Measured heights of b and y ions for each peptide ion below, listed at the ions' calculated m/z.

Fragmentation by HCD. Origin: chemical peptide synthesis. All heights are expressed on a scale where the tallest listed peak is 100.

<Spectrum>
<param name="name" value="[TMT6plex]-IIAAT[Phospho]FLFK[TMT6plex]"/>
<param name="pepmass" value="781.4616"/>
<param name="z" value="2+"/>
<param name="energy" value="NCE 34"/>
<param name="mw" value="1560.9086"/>
<mz_array>343.254 456.338 376.276 527.375 523.344 783.497 598.413 636.428 1039.579 1219.669 1035.548 1186.647</mz_array>
<intensity_array>100 62 46 46 42 41 32 22 3 3 1 1</intensity_array>
<assignment>"b1+" "b2+" "y1+" "b3+" "y2+" "y4+" "b4+" "y3+" "b7+" "y8+" "y6+" "b8+"</assignment>
</Spectrum>

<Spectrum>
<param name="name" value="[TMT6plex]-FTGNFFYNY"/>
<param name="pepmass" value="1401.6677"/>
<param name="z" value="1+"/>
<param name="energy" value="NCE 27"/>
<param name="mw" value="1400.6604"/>
<mz_array>943.488 796.419 1106.551 1220.594 649.351 478.286 377.239 535.308 1025.436 296.124 459.187 606.256</mz_array>
<intensity_array>100 85 67 55 49 25 23 13 5 2 2 1</intensity_array>
<assignment>"b6+" "b5+" "b7+" "b8+" "b4+" "b2+" "b1+" "b3+" "y8+" "y2+" "y3+" "y4+"</assignment>
</Spectrum>

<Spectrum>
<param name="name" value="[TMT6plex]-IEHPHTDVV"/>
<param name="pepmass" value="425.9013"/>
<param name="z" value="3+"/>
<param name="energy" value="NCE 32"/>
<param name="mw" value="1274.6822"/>
<mz_array>530.275 609.356 118.086 472.297 422.237 579.809 305.182 472.761 343.254 217.155 353.708 706.409</mz_array>
<intensity_array>100 38 20 18 17 6 5 4 3 2 1 1</intensity_array>
<assignment>"b7++" "b3+" "y1+" "b2+" "b5++" "b8++" "b3++" "b6++" "b1+" "y2+" "b4++" "b4+"</assignment>
</Spectrum>

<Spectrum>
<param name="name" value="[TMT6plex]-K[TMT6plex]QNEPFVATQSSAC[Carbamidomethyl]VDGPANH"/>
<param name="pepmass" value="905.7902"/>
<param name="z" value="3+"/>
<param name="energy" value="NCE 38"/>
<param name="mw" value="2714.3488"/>
<mz_array>601.850 479.790 528.316 156.077 651.385 495.231 686.903 270.120 415.268 438.210 958.572 737.427 587.428 610.258 801.456 829.530 1202.693 1301.762 358.247 715.487 844.972 1372.799 294.218 709.326 869.357 888.488 924.007 940.394 1027.426 1055.625 1114.458 1004.022 1111.070 1473.847</mz_array>
<intensity_array>100 72 62 57 57 47 37 30 20 19 19 14 13 13 10 9 7 7 6 4 4 4 3 3 3 2 2 2 2 2 2 1 1 1</intensity_array>
<assignment>"b6++" "b4++" "b5++" "y1+" "b7++" "y5+" "b8++" "y2+" "b3++" "y4+" "b4+" "b9++" "b1+" "y6+" "b10++" "b3+" "b6+" "b7+" "b2++" "b2+" "b11++" "b8+" "b1++" "y7+" "y8+" "b12++" "b13++" "y9+" "y10+" "b5+" "y11+" "b14++" "b16++" "b9+"</assignment>
</Spectrum>

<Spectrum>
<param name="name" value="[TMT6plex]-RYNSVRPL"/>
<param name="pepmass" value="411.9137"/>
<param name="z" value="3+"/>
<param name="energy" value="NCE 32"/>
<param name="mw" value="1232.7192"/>
<mz_array>229.155 385.256 571.356 425.243 484.324 375.708 193.639 685.399 386.271 848.462 332.192 503.293 549.335 849.478 343.203 132.102 275.171</mz_array>
<intensity_array>100 78 59 46 46 44 22 20 17 15 12 12 10 10 7 5 5</intensity_array>
<assignment>"y2+" "y3+" "y5+" "b5++" "y4+" "b4++" "b1++" "y6+" "b1+" "y7+" "b3++" "b6++" "b2+" "b5+" "y6++" "y1+" "b2++"</assignment>
</Spectrum>

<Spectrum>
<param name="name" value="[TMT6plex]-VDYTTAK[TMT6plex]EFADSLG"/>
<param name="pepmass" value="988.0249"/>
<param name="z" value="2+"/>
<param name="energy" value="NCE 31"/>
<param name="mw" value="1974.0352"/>
<mz_array>850.451 444.266 893.967 683.885 329.239 792.937 950.509 757.419 619.363 880.461 607.329 708.377 1531.784 809.424 1095.588 1166.625 1267.673 1368.721 1646.811 1237.719</mz_array>
<intensity_array>100 50 28 21 20 19 19 18 14 10 8 8 6 5 4 4 4 4 3 2</intensity_array>
<assignment>"b11++" "b2+" "b12++" "b8++" "b1+" "b10++" "b13++" "b9++" "b7++" "b6+" "b3+" "b4+" "y12+" "b5+" "y8+" "y9+" "y10+" "y11+" "y13+" "b7+"</assignment>
</Spectrum>

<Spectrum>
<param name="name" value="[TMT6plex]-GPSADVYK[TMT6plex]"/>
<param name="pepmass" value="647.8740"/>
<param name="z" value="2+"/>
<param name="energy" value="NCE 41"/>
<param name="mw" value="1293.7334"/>
<mz_array>657.341 638.407 539.339 376.276 287.192 756.409 1008.556 753.434 919.472 471.276 542.314 824.472 911.504 384.244</mz_array>
<intensity_array>100 48 39 38 32 22 17 14 14 12 12 9 6 2</intensity_array>
<assignment>"b5+" "y3+" "y2+" "y1+" "b1+" "b6+" "y7+" "y4+" "b7+" "b3+" "b4+" "y5+" "y6+" "b2+"</assignment>
</Spectrum>

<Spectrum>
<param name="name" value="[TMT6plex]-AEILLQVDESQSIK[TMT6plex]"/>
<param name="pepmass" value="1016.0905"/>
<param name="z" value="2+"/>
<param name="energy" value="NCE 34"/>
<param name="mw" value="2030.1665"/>
<mz_array>656.418 430.250 543.334 376.276 769.502 897.561 1035.552 920.525 1262.679 1134.620 1375.763 576.392 791.482 1111.656 301.207 996.629 1488.847 489.360 704.450 1240.699 1601.931 1327.731 1542.821 1455.789 1655.905 1730.974</mz_array>
<intensity_array>100 81 80 76 69 56 45 41 38 36 35 31 30 29 28 28 22 21 15 13 9 6 6 4 3 3</intensity_array>
<assignment>"b4+" "b2+" "b3+" "y1+" "b5+" "b6+" "y7+" "y6+" "y9+" "y8+" "y10+" "y3+" "y5+" "b8+" "b1+" "b7+" "y11+" "y2+" "y4+" "b9+" "y12+" "b10+" "b12+" "b11+" "b13+" "y13+"</assignment>
</Spectrum>

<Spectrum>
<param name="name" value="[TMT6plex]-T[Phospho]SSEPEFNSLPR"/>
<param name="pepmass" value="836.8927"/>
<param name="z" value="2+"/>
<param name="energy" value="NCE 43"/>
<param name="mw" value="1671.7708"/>
<mz_array>272.172 959.495 175.119 733.399 472.288 714.291 385.256 411.184 586.331 1175.569 940.386 862.442 1088.537 1262.601</mz_array>
<intensity_array>100 61 57 39 21 20 19 14 13 7 6 5 5 5</intensity_array>
<assignment>"y2+" "y8+" "y1+" "y6+" "y4+" "b4+" "y3+" "b1+" "y5+" "y10+" "b6+" "y7+" "y9+" "y11+"</assignment>
</Spectrum>

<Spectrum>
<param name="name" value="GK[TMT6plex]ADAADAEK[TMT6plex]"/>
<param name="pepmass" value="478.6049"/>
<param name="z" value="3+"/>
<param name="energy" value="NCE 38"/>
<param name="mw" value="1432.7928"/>
<mz_array>376.276 505.318 576.355 691.382 601.351 336.698 429.730 301.179 486.324 372.216 762.419 415.287 743.425</mz_array>
<intensity_array>100 74 73 71 42 28 28 22 22 18 18 15 13</intensity_array>
<assignment>"y1+" "y2+" "y3+" "y4+" "b4+" "b5++" "b7++" "b4++" "b3+" "b6++" "y5+" "b2+" "b6+"</assignment>
</Spectrum>

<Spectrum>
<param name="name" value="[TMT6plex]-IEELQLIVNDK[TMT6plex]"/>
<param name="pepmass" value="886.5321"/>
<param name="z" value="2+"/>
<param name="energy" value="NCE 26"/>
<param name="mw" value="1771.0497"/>
<mz_array>376.276 704.414 605.346 842.482 955.566 817.498 343.254 601.339 1068.650 1396.788 714.424 472.297 930.582 491.303 1058.641 1167.719 1429.810 1171.725 1300.767 1281.762</mz_array>
<intensity_array>100 40 34 31 31 29 28 28 27 26 24 23 20 14 14 14 11 10 7 4</intensity_array>
<assignment>"y1+" "y4+" "y3+" "b5+" "b6+" "y5+" "b1+" "b3+" "b7+" "b10+" "b4+" "b2+" "y6+" "y2+" "y7+" "b8+" "y10+" "y8+" "y9+" "b9+"</assignment>
</Spectrum>

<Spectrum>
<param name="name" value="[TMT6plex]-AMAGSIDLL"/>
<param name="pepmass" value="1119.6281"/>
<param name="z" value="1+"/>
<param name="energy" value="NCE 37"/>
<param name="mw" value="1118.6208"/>
<mz_array>301.207 875.449 432.248 647.338 503.285 560.306 760.422 988.534</mz_array>
<intensity_array>100 81 79 70 50 45 12 10</intensity_array>
<assignment>"b1+" "b7+" "b2+" "b5+" "b3+" "b4+" "b6+" "b8+"</assignment>
</Spectrum>